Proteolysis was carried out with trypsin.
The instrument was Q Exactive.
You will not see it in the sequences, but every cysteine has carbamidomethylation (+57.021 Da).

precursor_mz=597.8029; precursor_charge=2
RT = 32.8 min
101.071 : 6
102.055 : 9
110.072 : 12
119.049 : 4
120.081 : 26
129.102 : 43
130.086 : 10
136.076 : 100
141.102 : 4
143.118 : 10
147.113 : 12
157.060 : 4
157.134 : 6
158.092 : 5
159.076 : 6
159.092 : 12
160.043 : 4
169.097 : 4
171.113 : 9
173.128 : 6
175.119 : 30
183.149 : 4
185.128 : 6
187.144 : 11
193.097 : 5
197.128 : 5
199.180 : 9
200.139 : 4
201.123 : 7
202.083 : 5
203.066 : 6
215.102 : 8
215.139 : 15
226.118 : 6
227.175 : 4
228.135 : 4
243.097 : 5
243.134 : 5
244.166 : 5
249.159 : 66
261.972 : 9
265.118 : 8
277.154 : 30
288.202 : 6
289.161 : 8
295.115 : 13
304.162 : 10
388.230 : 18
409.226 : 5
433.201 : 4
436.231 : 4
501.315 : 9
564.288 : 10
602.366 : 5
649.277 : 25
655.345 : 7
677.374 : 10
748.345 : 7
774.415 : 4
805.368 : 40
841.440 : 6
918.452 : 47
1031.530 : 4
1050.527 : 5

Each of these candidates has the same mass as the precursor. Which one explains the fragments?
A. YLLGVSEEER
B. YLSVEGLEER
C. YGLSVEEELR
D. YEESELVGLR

The peptide is YLLGVSEEER (A). A count of matched b and y ions gives 9 for A, 6 for B, 3 for C and 3 for D.

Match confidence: 99%
Marked peaks: [(175.119, "y1"), (304.162, "y2"), (433.201, "y3"), (649.277, "y5"), (748.345, "y6"), (805.368, "y7"), (918.452, "y8"), (1031.530, "y9"), (277.154, "b2"), (158.092, "y1-NH3"), (249.159, "a2"), (143.118, "internal-LG-CO"), (171.113, "internal-LG"), (199.180, "internal-LL-CO"), (227.175, "internal-LL"), (102.055, "immonium E"), (136.076, "immonium Y")]